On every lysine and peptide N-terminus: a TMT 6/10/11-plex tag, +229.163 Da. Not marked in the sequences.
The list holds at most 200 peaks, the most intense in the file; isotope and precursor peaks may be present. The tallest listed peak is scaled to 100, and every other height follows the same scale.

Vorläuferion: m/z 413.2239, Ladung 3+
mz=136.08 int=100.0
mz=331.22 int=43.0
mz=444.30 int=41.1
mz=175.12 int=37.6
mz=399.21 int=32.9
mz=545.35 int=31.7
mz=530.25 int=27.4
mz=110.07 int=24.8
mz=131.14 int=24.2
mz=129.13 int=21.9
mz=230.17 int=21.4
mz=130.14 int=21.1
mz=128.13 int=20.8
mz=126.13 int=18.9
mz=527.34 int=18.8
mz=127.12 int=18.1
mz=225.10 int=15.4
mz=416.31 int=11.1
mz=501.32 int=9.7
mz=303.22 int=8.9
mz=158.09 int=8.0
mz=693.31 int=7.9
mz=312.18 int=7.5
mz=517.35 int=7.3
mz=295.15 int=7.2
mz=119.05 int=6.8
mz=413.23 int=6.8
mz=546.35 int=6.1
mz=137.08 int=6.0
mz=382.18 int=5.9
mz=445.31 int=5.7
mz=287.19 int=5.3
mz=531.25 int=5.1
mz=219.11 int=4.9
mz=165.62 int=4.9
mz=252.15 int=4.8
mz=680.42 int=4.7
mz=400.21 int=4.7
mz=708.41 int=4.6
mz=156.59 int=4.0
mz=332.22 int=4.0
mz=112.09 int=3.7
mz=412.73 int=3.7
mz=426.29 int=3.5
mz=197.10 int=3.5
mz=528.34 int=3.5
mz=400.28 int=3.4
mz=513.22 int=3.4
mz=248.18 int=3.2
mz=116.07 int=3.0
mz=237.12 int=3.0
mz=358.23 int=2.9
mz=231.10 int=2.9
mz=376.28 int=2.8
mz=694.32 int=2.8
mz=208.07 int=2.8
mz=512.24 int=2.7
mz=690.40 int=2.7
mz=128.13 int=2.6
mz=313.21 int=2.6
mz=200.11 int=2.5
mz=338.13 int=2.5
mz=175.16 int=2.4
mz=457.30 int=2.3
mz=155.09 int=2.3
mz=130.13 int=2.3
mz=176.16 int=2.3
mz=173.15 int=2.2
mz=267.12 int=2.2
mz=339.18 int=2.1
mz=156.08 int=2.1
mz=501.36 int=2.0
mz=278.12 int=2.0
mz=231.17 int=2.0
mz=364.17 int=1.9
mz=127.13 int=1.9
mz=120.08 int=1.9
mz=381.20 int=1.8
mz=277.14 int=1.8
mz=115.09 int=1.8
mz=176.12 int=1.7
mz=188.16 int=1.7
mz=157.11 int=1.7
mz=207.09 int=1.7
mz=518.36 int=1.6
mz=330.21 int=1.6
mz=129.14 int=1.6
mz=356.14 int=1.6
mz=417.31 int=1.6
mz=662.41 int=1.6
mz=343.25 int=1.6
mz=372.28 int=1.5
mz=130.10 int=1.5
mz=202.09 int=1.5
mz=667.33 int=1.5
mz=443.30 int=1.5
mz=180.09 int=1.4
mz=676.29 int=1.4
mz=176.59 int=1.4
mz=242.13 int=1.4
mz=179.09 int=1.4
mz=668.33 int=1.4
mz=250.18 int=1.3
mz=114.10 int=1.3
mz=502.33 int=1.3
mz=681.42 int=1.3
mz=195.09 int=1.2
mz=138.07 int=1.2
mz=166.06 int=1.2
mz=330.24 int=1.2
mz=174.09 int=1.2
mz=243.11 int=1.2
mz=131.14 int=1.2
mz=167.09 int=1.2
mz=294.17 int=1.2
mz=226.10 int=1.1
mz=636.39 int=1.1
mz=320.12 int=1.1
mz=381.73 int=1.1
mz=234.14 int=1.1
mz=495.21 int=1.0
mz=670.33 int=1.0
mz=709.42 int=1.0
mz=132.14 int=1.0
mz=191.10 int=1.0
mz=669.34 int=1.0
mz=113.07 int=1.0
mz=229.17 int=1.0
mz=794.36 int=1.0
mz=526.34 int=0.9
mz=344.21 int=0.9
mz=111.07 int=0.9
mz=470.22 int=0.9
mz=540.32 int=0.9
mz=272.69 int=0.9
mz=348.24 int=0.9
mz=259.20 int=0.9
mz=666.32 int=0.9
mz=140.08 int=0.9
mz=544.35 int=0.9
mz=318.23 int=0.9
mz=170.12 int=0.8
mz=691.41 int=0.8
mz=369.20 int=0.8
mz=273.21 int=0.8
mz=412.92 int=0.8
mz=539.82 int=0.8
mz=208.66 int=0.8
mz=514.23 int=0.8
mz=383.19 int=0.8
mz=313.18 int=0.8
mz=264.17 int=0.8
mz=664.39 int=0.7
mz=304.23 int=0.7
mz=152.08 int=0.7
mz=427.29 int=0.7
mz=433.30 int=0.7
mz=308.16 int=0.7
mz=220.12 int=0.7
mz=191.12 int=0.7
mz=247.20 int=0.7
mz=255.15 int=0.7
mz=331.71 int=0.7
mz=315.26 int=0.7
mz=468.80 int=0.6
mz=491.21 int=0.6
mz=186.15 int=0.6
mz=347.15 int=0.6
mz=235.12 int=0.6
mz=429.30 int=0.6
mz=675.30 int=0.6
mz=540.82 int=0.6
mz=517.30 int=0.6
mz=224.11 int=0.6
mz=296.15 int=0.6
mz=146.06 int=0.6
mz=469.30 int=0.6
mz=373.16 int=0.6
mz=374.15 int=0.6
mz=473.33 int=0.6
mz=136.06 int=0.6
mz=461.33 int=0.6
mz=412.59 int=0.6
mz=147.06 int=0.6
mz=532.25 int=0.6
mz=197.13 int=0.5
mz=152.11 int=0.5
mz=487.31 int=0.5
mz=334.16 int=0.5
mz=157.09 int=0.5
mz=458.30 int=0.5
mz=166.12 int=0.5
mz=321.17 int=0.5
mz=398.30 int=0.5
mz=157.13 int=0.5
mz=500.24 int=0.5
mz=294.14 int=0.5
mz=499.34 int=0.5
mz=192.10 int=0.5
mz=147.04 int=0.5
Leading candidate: TLTYMSHR
How sure: 0.99
PTMs: only the fixed ones | Formula: C51[13C]4H89N14[15N]O15S | Calculated monoisotopic mass: 1236.6488 Da | Precursor mass error: +0.9 ppm | Intensity explained: 79% | Backbone bonds with an ion: 7 of 7 | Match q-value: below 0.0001 | Protein match: Polycomb protein SUZ12 (SUZ12, Q15022) | Organism: Homo sapiens | Neutral mass: 1236.650 Da | Residues the ladder does not order: none
Assigned peaks:
mz,ion
136.08,Imm-Y
331.22,b1
444.30,b2
175.12,y1
399.21,y3
545.35,b3
530.25,y4
110.07,Imm-H
131.14,reporter
129.13,reporter
230.17,tag ion
130.14,reporter
128.13,reporter
126.13,reporter
527.34,b3-H2O
127.12,reporter
225.10,int SH
416.31,a2
303.22,a1
158.09,y1-NH3
693.31,y5
312.18,y2
517.35,a3
295.15,y2-NH3
546.35,b3 iso1
137.08,Imm-Y iso1
382.18,y3-NH3
445.31,b2 iso1
531.25,y4 iso1
680.42,a4
400.21,y3 iso1
708.41,b4
156.59,y2^2
332.22,b1 iso1
112.09,Imm-R-NH3
426.29,b2-H2O
197.10,int SH-CO
528.34,b3-H2O iso1
513.22,y4-NH3
694.32,y5 iso1
512.24,y4-H2O
690.40,b4-H2O
128.13,reporter
200.11,y3^2
338.13,int MSH-H2O
130.13,reporter
231.17,tag ion iso1
127.13,reporter
381.20,y3-H2O
176.12,y1 iso1
157.11,y1-H2O
207.09,int SH-H2O
518.36,a3 iso1
129.14,reporter
356.14,int MSH
417.31,a2 iso1
676.29,y5-NH3
681.42,a4 iso1
131.14,reporter
294.17,y2-H2O
226.10,int SH iso1
709.42,b4 iso1
132.14,reporter iso1
191.10,y3-H2O^2
794.36,y6
111.07,Imm-H iso1
691.41,b4-H2O iso1
514.23,y4-NH3 iso1
383.19,y3-NH3 iso1
313.18,y2 iso1
304.23,a1 iso1
427.29,b2-H2O iso1
675.30,y5-H2O
296.15,y2-NH3 iso1
532.25,y4 iso2
157.09,y2^2 iso1

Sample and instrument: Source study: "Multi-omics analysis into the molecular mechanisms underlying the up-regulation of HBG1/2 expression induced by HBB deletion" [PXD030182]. Material from Homo sapiens was analysed. Recorded for this sample: strain: HUDEP2; material: cells; mixed conditions: wild type and HBB knockout. The enzyme used for digestion was trypsin. Peptides were fragmented with HCD and the spectra were recorded on LTQ Orbitrap.